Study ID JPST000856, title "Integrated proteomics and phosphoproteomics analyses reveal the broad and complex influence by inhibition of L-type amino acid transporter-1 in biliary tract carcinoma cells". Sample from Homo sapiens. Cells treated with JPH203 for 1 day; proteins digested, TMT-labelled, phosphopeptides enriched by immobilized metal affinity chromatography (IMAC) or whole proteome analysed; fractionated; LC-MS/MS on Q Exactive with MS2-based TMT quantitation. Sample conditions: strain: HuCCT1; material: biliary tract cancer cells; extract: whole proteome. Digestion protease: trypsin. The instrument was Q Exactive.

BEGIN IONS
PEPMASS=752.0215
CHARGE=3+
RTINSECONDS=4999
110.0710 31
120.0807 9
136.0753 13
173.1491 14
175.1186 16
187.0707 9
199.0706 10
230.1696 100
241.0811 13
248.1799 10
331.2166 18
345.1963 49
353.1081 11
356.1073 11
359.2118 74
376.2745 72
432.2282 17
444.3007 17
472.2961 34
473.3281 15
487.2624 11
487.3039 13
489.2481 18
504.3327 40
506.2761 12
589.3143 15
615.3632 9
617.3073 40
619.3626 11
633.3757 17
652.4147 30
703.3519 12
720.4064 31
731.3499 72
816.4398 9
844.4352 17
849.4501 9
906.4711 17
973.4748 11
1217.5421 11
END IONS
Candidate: (+229.16)-N(+0.98)SGQNLEEDMGQ(+0.98)SEQK(+229.16)
Assignment confidence: secure
Mods: a TMT 6/10/11-plex tag on the N-terminus, deamidation on N1, deamidation on Q12 and a TMT 6/10/11-plex tag on K16
Molecular formula: C85[13C]8H150N22[15N]2O38S
Mass error: -2.0 ppm
Share of listed intensity explained: 62%
Bonds covered: 14 of 15
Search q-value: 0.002
Protein match: GrpE protein homolog 1, mitochondrial (GRPEL1, Q9HAV7)
Protein positions: 35-50
Annotation:
* 187.0707 = internal GQ(+0.98)
* 230.1696 = whole tag
* 345.1963 = b1+
* 376.2745 = y1+
* 432.2282 = b2+
* 487.3039 = y2-NH3+
* 489.2481 = b3+
* 504.3327 = y2+
* 589.3143 = a4+
* 615.3632 = y3-H2O+
* 617.3073 = b4+
* 633.3757 = y3+
* 703.3519 = a5+
* 720.4064 = y4+
* 731.3499 = b5+
* 816.4398 = a6+
* 844.4352 = b6+
* 849.4501 = y5+
* 906.4711 = y6+
* 973.4748 = b7+
* 1217.5421 = b9+